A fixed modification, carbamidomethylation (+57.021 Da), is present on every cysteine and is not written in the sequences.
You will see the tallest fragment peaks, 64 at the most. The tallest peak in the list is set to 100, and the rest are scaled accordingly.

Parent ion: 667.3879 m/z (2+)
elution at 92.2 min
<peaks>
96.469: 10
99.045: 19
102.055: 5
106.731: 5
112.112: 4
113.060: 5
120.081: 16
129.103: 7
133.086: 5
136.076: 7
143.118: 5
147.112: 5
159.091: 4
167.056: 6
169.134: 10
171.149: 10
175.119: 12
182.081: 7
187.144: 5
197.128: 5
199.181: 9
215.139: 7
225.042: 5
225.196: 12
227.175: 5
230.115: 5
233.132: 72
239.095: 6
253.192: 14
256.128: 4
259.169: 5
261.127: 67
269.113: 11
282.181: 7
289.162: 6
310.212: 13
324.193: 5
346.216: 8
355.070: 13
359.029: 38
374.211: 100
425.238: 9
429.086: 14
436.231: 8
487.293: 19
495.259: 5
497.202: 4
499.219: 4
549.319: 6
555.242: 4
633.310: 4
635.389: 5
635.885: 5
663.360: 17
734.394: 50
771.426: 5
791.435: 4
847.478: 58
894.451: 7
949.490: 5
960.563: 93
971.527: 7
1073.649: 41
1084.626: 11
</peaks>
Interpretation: M(ox)LILLANLFNR, probability 0.99
Modifications: oxidation on M1
Formula: C61H104N16O15S
Mass error: +1.8 ppm
Bonds covered: 9 of 10
Protein match: Helicase (WBGene00104976, A0A2A6BB78)
Residues: 1530-1540
Protein's organism: Pristionchus pacificus
Neutral mass: 1332.761 Da
Residues the ladder does not order: M1-L2
Identified fragments: b3 at 374.211; y8 at 960.563; a2 at 233.132; b2 at 261.127; y7 at 847.478; y6 at 734.394; y9 at 1073.649; b4 at 487.293; y5 at 663.360; F immonium at 120.081; b3-CH4SO at 310.212; y1 at 175.119; LI-CO internal at 199.181; a3 at 346.216; y3 at 436.231; y2 at 289.162; y4 at 549.319; prec-CH4SO 2+ isotope at 635.885; prec-CH4SO 2+ at 635.389; b2-CH4SO at 197.128; LI internal at 227.175

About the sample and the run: Organisms in this study: Caenorhabditis briggsae and Pristionchus pacificus. Sample details: material: whole animals (gravid adults); genotype: wild type; treatment: IgG control (rabbit IgG); time: adult; extract: immunoprecipitation. Digestion of the proteins employed trypsin. Instrument: Q Exactive Plus (fragmentation by HCD).